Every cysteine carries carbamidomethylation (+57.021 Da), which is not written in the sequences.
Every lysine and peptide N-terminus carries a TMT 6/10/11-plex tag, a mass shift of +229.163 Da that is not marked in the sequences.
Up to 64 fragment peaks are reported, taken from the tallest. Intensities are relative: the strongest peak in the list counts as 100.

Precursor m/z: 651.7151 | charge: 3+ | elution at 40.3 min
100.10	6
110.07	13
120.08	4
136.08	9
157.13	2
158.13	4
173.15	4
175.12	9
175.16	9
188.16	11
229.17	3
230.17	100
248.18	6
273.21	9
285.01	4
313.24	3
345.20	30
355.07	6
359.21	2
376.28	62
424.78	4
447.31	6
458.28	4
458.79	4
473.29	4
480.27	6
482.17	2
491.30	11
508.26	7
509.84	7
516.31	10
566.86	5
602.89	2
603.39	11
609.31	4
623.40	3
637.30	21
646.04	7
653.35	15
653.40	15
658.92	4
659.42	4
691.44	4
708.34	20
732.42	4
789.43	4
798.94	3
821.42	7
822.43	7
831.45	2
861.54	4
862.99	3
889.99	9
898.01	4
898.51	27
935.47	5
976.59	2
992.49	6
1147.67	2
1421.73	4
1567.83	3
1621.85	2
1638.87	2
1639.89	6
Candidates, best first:
1) DYEALNGLKDK | 0.99
Theoretical neutral mass: 1952.1187 Da | Precursor mass error: +2.4 ppm | Protein match: Chitinase-like protein 3 (Chil3, O35744) | Protein positions: 76-86 | Protein's organism: Mus musculus | Observed mass: 1952.123 Da
Peaks accounted for: y1 376.28, y2 491.30, y3²⁺ 424.78, y5²⁺ 509.84, y6²⁺ 566.86, y7²⁺ 623.40, y8²⁺ 658.92, b1 345.20, b2 508.26, b3 637.30, b4 708.34, b5 821.42, b6 935.47, b7 992.49, b10²⁺ 789.43, y2-H2O 473.29, a2 480.27, a3 609.31, precursor-NH3³⁺ 646.04, imm. Y 136.08, intact tag 230.17, y8²⁺ iso1 659.42, b5 iso1 822.43

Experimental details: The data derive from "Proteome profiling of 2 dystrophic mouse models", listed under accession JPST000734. Sample source (organism): Mus musculus. Conditions of this sample: strain: C57BL/6 background; material: tibialis anterior muscle; health: mixed: healthy and Duchenne muscular dystrophy models; time: 80 weeks of age; multiplexed genotypes: wild type, mdx, mdx52 (3 mice each); fraction: IEF fraction 53. Enzymatic digestion was performed using trypsin. Run on Q Exactive, fragmented with HCD.